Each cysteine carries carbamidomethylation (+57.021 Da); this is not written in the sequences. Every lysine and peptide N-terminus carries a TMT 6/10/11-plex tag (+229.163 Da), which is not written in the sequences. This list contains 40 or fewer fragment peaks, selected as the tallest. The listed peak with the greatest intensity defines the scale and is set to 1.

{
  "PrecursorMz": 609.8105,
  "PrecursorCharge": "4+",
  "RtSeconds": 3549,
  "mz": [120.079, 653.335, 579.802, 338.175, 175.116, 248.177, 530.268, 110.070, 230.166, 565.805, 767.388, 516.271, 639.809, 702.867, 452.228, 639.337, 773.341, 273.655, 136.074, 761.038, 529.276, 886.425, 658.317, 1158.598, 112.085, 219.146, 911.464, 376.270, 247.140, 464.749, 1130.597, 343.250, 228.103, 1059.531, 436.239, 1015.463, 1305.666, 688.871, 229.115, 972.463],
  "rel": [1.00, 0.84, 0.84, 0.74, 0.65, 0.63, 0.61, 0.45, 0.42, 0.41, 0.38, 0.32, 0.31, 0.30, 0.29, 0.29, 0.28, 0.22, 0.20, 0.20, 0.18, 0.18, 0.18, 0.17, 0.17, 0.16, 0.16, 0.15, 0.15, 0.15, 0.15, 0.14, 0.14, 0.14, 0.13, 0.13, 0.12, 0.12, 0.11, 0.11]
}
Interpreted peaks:
y1 +R	175.116
y4++ +NTR	273.655
y5++ +E	338.175
y7++ +ID	452.228
y10++ +FVE	639.809
b1 +I	343.250
b5++	436.239
b6++ +G	464.749
b7 +M	1059.531
b7++	530.268
b8 +V	1158.598
b8++	579.802
b9 +F	1305.666
b9++	653.335
b10++ +V	702.867
b11++ +E	767.388
y4-NH3	529.276
y5-NH3	658.317
y6-NH3	773.341
y7-NH3	886.425
y8-NH3	1015.463
b6-NH3	911.464
a8	1130.597
VF-CO internal	219.146
VE internal	229.115
VF internal	247.140
imm R-NH3	112.085
imm F	120.079
tag ion	230.166
Proposed peptides:
1. INREEGMVFVEIDENTRR, 0.99
Mods: only the fixed ones; Chemical formula: C100[13C]4H171N30[15N]O34S; Calculated mass: 2435.2430 Da; Mass error: -12.3 ppm; Share of listed intensity explained: 75%; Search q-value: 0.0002; Protein's organism: Mus musculus; Residues the ladder does not order: N2-E5, I12-D13, N15-R17

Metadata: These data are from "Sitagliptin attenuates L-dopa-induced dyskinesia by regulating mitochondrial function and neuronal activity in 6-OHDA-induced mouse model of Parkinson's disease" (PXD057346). The origin of the sample is Mus musculus. Recorded for this sample: run type: fraction series; material: striatum; mixed conditions: vehicle + L-dopa and sitagliptin + L-dopa; fraction: fraction 11. The sample was digested using trypsin. Tandem mass spectra were obtained on Orbitrap Exploris 240 by means of HCD fragmentation.